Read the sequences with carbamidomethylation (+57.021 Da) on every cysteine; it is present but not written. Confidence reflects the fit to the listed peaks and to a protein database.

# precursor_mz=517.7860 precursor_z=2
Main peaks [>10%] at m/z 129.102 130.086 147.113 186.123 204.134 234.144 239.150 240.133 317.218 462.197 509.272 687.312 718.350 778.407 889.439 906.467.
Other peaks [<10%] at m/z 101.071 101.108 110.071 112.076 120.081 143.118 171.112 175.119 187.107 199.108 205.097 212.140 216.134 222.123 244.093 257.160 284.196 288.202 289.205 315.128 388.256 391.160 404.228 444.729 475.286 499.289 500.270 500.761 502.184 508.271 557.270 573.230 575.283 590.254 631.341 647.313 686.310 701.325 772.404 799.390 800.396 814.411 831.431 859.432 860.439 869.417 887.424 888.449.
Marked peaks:
147.113	y1 +K
204.134	y2 +G
317.218	y3 +I
388.256	y4 +A
631.341	y6 +DQ
778.407	y7 +F
906.467	y8 +Q
257.160	b2 +KQ
404.228	b3 +F
647.313	b5 +DQ
718.350	b6 +A
831.431	b7 +I
888.449	b8 +G
444.729	b8^2
129.102	y1-18
130.086	y1-17
186.123	y2-18
187.107	y2-17
499.289	y5-17
889.439	y8-17
239.150	b2-18
240.133	b2-17
701.325	b6-17
814.411	b7-17
101.108	a1
509.272	p-17^2
143.118	IG-28 internal
171.112	IG internal
244.093	DQ internal
315.128	DQA internal
391.160	QFD internal
462.197	FDQA internal
101.071	immonium Q
120.081	immonium F
Interpretation: KQFDQAIGK
Match probability: 99%
Precursor error: +1.7 ppm; Matched intensity: 76%; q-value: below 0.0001; Protein match: Uncharacterized protein (AXG93_1478s1080, A0A176VNK7); Measured neutral mass: 1033.557 Da

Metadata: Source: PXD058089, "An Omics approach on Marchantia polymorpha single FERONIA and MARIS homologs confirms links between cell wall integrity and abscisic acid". Sample source (organism): Marchantia polymorpha. Experimental condition: run type: fraction series; material: thallus with rhizoids; pooled conditions: Tak-1, Tak-2, Mpfer-1, Mpmri-1; extract: strong cation exchange fractionation; fraction: SCX fraction 8. Cleavage enzyme: trypsin. Instrument: Q Exactive Plus, HCD.